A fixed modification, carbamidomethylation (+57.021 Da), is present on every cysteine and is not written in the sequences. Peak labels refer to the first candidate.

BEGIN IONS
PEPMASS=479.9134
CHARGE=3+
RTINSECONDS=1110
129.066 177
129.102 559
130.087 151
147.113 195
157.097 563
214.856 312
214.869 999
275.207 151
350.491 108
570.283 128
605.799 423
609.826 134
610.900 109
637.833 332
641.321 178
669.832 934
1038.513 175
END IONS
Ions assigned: 147.113 is y1, 275.207 is y2, 1038.513 is y8, 570.283 is y9++, 605.799 is y10++, 641.321 is y11++, 669.832 is y12++, 157.097 is b2, 130.087 is y1-NH3, 637.833 is y12-CH4SO++, 129.102 is a2, 129.066 is int GA
Proposed peptide: VGAATETEM(+15.99)KEKK (99%)
Monoisotopic mass: 1436.7181 Da | Error: +0.2 ppm | Explained intensity: 70% | Bond coverage: 7 of 12 | Source protein: Chaperonin GroEL (groEL, B9L698) | Precursor neutral mass: 1436.718 Da

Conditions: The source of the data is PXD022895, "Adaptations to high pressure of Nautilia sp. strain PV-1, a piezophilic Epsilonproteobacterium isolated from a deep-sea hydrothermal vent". Sample: Nautilia sp. PV-1. Sample details: strain: PV-1; material: cells; genome: NZ_CP026530. Protease for the digest: trypsin. Recorded on Q Exactive HF.